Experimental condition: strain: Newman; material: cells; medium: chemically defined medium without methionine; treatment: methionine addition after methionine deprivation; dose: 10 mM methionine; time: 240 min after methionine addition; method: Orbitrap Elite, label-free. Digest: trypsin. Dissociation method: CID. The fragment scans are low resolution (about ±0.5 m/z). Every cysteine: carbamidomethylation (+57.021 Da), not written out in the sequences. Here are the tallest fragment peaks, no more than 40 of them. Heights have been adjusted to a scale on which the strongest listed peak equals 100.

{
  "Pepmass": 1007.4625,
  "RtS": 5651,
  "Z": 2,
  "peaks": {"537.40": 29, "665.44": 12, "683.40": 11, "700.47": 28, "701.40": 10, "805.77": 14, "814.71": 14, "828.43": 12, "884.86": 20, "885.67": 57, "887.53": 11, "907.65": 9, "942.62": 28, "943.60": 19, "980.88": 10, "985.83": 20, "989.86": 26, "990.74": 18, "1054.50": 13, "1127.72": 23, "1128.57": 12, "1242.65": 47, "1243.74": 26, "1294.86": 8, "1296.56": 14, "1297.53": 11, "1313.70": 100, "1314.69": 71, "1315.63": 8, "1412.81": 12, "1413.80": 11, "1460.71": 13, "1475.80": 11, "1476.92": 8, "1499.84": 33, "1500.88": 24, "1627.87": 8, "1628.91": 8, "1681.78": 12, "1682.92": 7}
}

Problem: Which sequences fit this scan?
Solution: EASVQSVADNANQYGFWK
Estimated confidence: fairly confident, 90%

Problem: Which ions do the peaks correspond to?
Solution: 537.40 is y4, 683.40 is b7-H2O or y5-NH3, 700.47 is y5, 814.71 is y14(2+), 828.43 is y6, 887.53 is b9, 907.65 is y16(2+), 942.62 is y7, 943.60 is y7 isotope, 1054.50 is b11-H2O, 1127.72 is y9, 1128.57 is y9 isotope, 1242.65 is y10, 1243.74 is y10 isotope, 1313.70 is y11, 1412.81 is y12, 1413.80 is y12 isotope, 1460.71 is b14-NH3, 1499.84 is y13, 1500.88 is y13 isotope, 1627.87 is y14, 1628.91 is y14 isotope, 1681.78 is b16, 1682.92 is b16 isotope

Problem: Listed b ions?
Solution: b9 and b16.

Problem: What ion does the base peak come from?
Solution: You are looking at y11 at m/z 1313.70, which corresponds to the last 11 residues (ADNANQYGFWK), charge 1+.

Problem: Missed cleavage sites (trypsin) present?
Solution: None were missed.

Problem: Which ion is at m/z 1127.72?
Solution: The ion at m/z 1127.72 is y9, corresponding to the last 9 residues (NANQYGFWK), charge 1+.